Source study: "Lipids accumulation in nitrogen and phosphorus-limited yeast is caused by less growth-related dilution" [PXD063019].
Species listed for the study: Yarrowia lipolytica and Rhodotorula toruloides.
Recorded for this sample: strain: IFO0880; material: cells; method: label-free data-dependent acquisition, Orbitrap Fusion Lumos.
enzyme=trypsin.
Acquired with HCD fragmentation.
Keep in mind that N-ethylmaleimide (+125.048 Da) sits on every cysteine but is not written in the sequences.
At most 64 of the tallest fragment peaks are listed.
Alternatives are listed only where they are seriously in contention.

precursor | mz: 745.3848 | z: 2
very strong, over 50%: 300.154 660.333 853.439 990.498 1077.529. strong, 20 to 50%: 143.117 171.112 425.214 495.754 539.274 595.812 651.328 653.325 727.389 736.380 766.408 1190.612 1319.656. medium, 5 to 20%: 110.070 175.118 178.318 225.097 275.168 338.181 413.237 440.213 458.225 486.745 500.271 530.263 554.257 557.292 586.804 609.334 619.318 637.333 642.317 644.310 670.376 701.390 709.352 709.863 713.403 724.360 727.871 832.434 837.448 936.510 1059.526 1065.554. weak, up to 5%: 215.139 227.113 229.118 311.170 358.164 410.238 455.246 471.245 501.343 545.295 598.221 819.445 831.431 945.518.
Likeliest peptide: AVELSHSLVESYR (prob. 0.99)
PTMs: none
Molecular formula: C65H104N18O22
Precursor mass error: -1.5 ppm
Share of listed intensity explained: 84%
Neutral mass: 1488.755 Da
Specificity: one end was not made by the enzyme
Order not fixed by the main ion series: none
Interpreted peaks:
1077.529	y9+
853.439	y7+
990.498	y8+
660.333	y11++
300.154	b3+
736.380	p-H2O++
539.274	y9++
143.117	a2+
495.754	y8++
171.112	b2+
1190.612	y10+
1319.656	y11+
595.812	y10++
766.408	y6+
653.325	y5+
651.328	y11-H2O++
425.214	y3+
554.257	y4+
724.360	b7+
175.118	y1+
110.070	imm(H)
1065.554	b10+
637.333	b6+
619.318	b6-H2O+
709.863	y12++
413.237	b4+
936.510	b9+
225.097	internal SH
609.334	a6+
500.271	b5+
1059.526	y9-H2O+
486.745	y8-H2O++
586.804	y10-H2O++
338.181	y2+
837.448	b8+
530.263	y9-H2O++
819.445	b8-H2O+
229.118	internal VE